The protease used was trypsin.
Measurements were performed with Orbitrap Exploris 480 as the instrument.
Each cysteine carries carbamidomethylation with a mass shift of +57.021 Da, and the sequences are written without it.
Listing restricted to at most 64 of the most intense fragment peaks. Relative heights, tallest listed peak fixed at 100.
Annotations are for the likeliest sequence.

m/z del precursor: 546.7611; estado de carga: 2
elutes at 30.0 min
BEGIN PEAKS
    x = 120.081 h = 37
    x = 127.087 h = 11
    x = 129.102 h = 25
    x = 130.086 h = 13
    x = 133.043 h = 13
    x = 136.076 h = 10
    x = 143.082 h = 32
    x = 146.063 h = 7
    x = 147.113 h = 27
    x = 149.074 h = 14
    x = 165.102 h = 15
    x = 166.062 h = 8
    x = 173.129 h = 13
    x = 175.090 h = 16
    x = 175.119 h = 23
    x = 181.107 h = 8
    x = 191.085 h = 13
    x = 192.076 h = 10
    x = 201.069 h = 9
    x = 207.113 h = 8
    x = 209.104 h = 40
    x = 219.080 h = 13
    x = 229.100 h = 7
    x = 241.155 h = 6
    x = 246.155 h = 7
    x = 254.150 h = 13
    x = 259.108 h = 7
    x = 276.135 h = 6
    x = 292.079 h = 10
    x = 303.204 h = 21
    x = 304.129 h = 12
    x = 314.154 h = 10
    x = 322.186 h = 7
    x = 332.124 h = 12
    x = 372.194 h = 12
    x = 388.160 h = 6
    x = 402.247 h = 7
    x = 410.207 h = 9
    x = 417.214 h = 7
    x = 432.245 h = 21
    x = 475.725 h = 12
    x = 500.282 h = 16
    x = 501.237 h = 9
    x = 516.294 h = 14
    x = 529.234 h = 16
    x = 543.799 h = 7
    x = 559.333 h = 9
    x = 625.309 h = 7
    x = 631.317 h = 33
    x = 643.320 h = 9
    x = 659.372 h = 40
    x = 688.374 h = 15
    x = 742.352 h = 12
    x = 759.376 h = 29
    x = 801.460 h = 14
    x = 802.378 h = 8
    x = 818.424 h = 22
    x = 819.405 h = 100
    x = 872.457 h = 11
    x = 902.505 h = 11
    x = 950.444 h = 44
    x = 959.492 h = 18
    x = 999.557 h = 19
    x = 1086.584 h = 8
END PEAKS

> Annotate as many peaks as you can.
y1 +K	147.11
y3 +GV	303.20
y4 +E	432.25
y6 +NI	659.37
y7 +C	819.41
y7++	410.21
y8 +M	950.44
y8++	475.73
b2 +AA	143.08
y1-H2O	129.10
y1-NH3	130.09
y7-NH3	802.38
immonium C(cam)	133.04

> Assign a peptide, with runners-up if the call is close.
AAMCNIEGVK
Probability: 99%
Also possible: none found

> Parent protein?
Hemopexin (Wap65, A1YTM9), residues 381 to 390 (shared; other genes: 2).

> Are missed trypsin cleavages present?
Zero.